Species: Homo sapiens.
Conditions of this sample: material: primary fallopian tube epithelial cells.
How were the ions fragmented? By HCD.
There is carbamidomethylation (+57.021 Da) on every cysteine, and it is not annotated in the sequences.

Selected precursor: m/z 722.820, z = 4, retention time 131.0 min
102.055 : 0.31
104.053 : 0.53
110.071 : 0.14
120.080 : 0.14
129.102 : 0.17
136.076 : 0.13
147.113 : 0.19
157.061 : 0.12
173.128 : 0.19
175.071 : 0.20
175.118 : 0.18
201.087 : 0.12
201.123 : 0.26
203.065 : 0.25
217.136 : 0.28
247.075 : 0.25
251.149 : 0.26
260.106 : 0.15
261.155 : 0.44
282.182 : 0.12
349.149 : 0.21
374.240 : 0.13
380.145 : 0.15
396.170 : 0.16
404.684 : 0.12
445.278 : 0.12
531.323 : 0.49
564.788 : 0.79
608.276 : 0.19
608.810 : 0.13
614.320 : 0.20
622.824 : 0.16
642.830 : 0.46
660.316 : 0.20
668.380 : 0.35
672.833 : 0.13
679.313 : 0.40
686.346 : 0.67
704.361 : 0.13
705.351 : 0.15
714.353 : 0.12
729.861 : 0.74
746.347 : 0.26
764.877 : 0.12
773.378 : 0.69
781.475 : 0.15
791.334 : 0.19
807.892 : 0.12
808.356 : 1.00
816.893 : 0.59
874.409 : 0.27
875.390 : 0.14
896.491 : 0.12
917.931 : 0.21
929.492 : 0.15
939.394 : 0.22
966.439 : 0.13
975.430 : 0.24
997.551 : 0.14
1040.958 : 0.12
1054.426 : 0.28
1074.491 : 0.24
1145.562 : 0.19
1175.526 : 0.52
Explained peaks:
b7	808.356
y14++	729.861
y15++	773.378
y13++	686.346
y16++	816.893
imm. M	104.053
y5	531.323
y12++	642.830
b6	679.313
y6	668.380
imm. E	102.055
b9	1054.426
y17++	874.409
b2	251.149
internal-SL	201.123
internal-DS	203.065
internal-MD	247.075
y19++	975.430
b8	939.394
y18++	917.931
y11++	614.320
internal-SS	175.071
b5	608.276
internal-SL-CO	173.128
b7-NH3	791.334
b7-NH3++	396.170
y7	781.475
imm. H	110.071
y9	997.551
y19-H2O++	966.439
y16-H2O++	807.892
y8	896.491
b7++	404.684
internal-SS-H2O	157.061
y20++	1040.958
internal-AE	201.087
ID: LHNENAEMDSDSSSSGTETDLHGSLRV (confidence 99%)
Mods: none
Elemental formula: C114H182N36O50S
Source protein: Ubiquitin-conjugating enzyme E2 Z (UBE2Z, Q9H832)
Species: Homo sapiens
Neutral mass: 2887.251 Da
Stretches of unproven order: L1-H2, N3-N5, T17-E18, G23-V27